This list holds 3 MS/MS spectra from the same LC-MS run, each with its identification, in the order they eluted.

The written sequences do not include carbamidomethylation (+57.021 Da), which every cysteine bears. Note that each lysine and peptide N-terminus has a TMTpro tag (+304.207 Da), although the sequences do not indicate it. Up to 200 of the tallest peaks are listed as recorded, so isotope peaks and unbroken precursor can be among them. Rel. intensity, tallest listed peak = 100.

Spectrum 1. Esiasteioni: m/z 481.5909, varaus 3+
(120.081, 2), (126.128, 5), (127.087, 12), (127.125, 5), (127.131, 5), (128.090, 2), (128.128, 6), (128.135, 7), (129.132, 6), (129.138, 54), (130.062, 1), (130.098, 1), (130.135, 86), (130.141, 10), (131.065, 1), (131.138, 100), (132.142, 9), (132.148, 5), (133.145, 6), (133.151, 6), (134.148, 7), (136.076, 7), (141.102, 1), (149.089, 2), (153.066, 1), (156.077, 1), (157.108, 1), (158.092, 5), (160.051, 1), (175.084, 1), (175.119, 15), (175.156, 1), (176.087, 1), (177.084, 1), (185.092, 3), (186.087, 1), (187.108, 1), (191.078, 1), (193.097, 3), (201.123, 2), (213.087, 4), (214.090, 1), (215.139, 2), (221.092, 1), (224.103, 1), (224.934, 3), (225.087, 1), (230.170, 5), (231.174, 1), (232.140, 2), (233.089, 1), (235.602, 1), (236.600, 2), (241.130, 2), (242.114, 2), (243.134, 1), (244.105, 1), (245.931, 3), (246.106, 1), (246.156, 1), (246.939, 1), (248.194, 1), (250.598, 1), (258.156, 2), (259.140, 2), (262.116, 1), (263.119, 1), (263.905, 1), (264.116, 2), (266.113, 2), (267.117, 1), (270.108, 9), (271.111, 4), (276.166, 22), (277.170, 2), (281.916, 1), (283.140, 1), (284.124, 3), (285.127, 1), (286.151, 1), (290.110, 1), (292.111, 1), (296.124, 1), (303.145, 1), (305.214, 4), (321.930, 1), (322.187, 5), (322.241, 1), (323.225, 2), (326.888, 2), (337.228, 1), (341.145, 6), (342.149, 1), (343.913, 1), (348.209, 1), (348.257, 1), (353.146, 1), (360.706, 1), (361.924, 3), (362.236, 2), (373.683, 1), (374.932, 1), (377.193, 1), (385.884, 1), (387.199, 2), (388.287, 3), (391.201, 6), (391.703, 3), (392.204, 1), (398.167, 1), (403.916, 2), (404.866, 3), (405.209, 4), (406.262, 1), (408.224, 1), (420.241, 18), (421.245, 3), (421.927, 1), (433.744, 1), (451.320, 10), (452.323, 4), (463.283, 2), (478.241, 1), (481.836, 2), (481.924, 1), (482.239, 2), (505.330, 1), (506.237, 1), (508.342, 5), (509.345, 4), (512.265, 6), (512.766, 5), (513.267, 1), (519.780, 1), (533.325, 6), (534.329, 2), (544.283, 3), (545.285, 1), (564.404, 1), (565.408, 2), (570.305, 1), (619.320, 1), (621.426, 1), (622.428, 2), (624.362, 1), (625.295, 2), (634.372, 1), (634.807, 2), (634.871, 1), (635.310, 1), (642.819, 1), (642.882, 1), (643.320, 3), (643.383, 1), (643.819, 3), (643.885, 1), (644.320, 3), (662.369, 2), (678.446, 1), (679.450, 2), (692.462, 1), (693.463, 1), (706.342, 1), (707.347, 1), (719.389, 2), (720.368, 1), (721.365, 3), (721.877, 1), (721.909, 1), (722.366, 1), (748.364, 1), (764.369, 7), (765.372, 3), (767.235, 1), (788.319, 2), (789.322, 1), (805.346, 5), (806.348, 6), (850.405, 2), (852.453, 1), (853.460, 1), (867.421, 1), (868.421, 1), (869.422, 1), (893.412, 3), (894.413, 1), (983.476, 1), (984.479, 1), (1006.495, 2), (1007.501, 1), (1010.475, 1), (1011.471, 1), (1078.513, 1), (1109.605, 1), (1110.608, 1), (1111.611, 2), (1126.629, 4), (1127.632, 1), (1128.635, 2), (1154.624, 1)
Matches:
1) DLEGYRETR, 95%
Explained intensity: 64%
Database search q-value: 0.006
Explained peaks: {"131.14": "tag reporter", "130.14": "tag reporter", "129.14": "tag reporter", "276.17": "y2", "420.24": "b1", "175.12": "y1", "130.14": "tag reporter", "132.14": "tag reporter", "128.14": "tag reporter", "764.37": "y6-NH3", "136.08": "immonium Y", "134.15": "tag reporter", "391.20": "y6²⁺", "129.13": "tag reporter", "133.15": "tag reporter", "128.13": "tag reporter", "533.33": "b2", "133.15": "tag reporter", "512.27": "y8²⁺", "126.13": "tag reporter", "132.15": "tag reporter", "127.13": "tag reporter", "512.77": "y8²⁺ isotope", "158.09": "y1-NH3", "127.13": "tag reporter", "305.21": "cleaved tag", "405.21": "y3", "544.28": "y4-NH3", "765.37": "y6-NH3 isotope", "421.25": "b1 isotope", "893.41": "y7-NH3", "391.70": "y6²⁺ isotope", "277.17": "y2 isotope", "259.14": "y2-NH3", "719.39": "b4", "258.16": "y2-H2O", "387.20": "y3-H2O", "662.37": "b3", "534.33": "b2 isotope", "1006.50": "y8-NH3", "506.24": "int. EGYR", "707.35": "y5-NH3", "513.27": "y8²⁺ 2nd isotope", "505.33": "a2", "392.20": "y6²⁺ 2nd isotope", "894.41": "y7-NH3 isotope", "519.78": "b6²⁺", "721.88": "p²⁺", "157.11": "y1-H2O", "634.37": "a3", "377.19": "int. GYR", "545.29": "y4-NH3 isotope", "1007.50": "y8-NH3 isotope"}

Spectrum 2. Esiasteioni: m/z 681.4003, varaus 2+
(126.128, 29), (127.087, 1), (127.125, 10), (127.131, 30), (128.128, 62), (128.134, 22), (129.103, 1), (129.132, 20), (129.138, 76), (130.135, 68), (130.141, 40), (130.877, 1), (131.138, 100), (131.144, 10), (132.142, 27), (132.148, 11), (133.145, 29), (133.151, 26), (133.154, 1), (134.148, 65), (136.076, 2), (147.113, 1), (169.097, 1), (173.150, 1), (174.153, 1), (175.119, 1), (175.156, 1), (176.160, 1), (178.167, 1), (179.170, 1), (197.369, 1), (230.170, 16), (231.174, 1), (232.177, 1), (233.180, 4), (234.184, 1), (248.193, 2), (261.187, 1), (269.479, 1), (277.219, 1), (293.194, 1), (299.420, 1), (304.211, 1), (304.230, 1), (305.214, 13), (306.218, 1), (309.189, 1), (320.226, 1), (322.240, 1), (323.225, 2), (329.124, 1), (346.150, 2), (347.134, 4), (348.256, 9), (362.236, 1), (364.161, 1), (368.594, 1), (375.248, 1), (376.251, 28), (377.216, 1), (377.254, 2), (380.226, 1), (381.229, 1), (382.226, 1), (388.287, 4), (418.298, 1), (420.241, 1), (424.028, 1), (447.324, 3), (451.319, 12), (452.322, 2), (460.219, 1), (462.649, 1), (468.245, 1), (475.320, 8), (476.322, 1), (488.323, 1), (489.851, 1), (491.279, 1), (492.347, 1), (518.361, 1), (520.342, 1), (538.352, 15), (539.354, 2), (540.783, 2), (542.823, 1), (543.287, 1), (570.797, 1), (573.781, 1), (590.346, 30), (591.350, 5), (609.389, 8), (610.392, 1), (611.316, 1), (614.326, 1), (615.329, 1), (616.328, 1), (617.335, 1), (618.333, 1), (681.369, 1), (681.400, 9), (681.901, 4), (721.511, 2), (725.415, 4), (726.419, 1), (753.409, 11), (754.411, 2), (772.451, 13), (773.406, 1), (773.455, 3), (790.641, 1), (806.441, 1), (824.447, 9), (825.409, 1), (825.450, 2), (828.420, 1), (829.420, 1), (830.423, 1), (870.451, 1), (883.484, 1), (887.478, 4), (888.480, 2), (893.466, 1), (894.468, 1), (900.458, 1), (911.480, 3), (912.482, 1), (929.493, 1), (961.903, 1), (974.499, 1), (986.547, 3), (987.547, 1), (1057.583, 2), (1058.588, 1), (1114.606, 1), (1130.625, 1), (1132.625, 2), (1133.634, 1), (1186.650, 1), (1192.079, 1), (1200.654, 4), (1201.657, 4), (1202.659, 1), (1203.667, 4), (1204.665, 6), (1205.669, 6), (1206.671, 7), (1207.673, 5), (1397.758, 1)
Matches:
1) AVDYASK, 99%
Explained intensity: 87%
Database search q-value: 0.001
Explained peaks: {"131.14": "tag reporter", "129.14": "tag reporter", "130.14": "tag reporter", "134.15": "tag reporter", "128.13": "tag reporter", "130.14": "tag reporter", "590.35": "b3", "127.13": "tag reporter", "126.13": "tag reporter", "133.15": "tag reporter", "376.25": "b1", "132.14": "tag reporter", "133.15": "tag reporter", "128.13": "tag reporter", "129.13": "tag reporter", "538.35": "y2", "305.21": "cleaved tag", "772.45": "y4", "451.32": "y1", "132.15": "tag reporter", "753.41": "b4", "131.14": "tag reporter", "127.13": "tag reporter", "681.40": "p²⁺", "824.45": "b5", "348.26": "a1", "609.39": "y3", "475.32": "b2", "591.35": "b3 isotope", "887.48": "y5", "725.42": "a4", "681.90": "p²⁺ isotope", "773.46": "y4 isotope", "911.48": "b6", "447.32": "a2", "986.55": "y6", "452.32": "y1 isotope", "754.41": "b4 isotope", "377.25": "b1 isotope", "825.45": "b5 isotope", "539.35": "y2 isotope", "136.08": "immonium Y", "888.48": "y5 isotope", "306.22": "cleaved tag isotope", "610.39": "y3 isotope", "912.48": "b6 isotope", "476.32": "b2 isotope", "726.42": "a4 isotope", "893.47": "b6-H2O", "883.48": "a6", "987.55": "y6 isotope", "520.34": "y2-H2O", "894.47": "b6-H2O isotope", "133.15": "tag reporter", "806.44": "b5-H2O", "870.45": "y5-NH3"}

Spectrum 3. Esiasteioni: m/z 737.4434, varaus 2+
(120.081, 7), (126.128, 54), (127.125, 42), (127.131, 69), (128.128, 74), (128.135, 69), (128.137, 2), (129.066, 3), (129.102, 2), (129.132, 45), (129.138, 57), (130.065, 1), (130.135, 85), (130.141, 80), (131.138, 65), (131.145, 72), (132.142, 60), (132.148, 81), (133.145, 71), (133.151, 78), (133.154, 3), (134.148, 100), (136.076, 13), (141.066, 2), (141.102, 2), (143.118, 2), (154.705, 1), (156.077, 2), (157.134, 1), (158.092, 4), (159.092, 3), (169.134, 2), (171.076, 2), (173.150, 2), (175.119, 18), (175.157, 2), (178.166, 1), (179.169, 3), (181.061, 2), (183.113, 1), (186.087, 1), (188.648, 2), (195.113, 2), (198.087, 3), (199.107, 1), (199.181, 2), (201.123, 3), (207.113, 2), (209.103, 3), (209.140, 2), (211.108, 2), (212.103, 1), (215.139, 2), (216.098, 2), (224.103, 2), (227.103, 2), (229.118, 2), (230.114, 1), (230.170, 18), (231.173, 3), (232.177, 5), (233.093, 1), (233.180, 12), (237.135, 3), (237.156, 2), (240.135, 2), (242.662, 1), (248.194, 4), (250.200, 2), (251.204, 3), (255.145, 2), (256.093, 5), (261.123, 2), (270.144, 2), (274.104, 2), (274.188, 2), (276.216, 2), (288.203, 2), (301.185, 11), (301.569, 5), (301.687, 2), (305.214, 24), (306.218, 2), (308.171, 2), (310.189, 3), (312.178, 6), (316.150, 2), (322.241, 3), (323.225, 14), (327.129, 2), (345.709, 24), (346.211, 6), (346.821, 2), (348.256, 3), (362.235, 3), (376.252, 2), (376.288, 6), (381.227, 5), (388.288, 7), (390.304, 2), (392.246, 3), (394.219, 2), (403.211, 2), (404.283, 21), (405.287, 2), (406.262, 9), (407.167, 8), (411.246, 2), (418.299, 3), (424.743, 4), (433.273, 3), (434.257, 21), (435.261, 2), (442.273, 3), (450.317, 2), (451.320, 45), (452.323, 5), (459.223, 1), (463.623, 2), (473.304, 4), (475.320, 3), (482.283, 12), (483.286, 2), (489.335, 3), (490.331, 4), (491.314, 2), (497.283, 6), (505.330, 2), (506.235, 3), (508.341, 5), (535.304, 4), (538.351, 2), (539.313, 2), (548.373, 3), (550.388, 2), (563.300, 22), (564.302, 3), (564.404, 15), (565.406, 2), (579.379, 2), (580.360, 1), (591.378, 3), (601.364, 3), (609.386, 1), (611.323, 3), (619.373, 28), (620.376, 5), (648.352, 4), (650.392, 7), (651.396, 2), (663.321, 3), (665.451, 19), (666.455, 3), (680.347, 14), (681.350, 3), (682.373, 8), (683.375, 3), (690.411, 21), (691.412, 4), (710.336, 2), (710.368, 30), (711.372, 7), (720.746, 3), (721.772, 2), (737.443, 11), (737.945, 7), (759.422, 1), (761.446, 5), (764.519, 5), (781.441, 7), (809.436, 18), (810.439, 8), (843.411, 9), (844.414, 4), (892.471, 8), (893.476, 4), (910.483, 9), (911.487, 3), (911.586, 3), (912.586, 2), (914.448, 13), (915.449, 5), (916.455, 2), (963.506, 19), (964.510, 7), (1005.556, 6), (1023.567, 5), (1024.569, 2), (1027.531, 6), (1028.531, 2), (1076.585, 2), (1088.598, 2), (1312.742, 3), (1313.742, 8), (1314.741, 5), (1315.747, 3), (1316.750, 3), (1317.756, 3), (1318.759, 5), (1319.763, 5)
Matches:
1) EEFVTLK, 85%
Explained intensity: 70%
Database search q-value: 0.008
Explained peaks: {"134.15": "tag reporter", "130.14": "tag reporter", "132.15": "tag reporter", "130.14": "tag reporter", "133.15": "tag reporter", "128.13": "tag reporter", "131.15": "tag reporter", "133.15": "tag reporter", "128.14": "tag reporter", "127.13": "tag reporter", "131.14": "tag reporter", "132.14": "tag reporter", "129.14": "tag reporter", "126.13": "tag reporter", "451.32": "y1", "129.13": "tag reporter", "127.13": "tag reporter", "710.37": "b3", "305.21": "cleaved tag", "563.30": "b2", "434.26": "b1", "665.45": "y3", "809.44": "b4", "564.40": "y2", "737.44": "p²⁺", "910.48": "b5", "406.26": "a1", "682.37": "a3", "892.47": "b5-H2O", "810.44": "b4 isotope", "781.44": "a4", "737.95": "p²⁺ isotope", "711.37": "b3 isotope", "120.08": "immonium F", "1005.56": "b6-H2O", "452.32": "y1 isotope", "764.52": "y4", "1023.57": "b6", "535.30": "a2", "893.48": "b5-H2O isotope", "666.46": "y3 isotope", "564.30": "b2 isotope", "683.38": "a3 isotope", "133.15": "tag reporter", "911.49": "b5 isotope", "911.59": "y5", "128.14": "tag reporter", "1024.57": "b6 isotope", "912.59": "y5 isotope", "565.41": "y2 isotope", "435.26": "b1 isotope", "306.22": "cleaved tag isotope"}

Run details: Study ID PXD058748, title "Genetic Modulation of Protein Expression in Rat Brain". Species sampled: Rattus norvegicus. Conditions of this sample: material: whole brain. Proteolysis: trypsin. Instrument: Orbitrap Fusion, HCD.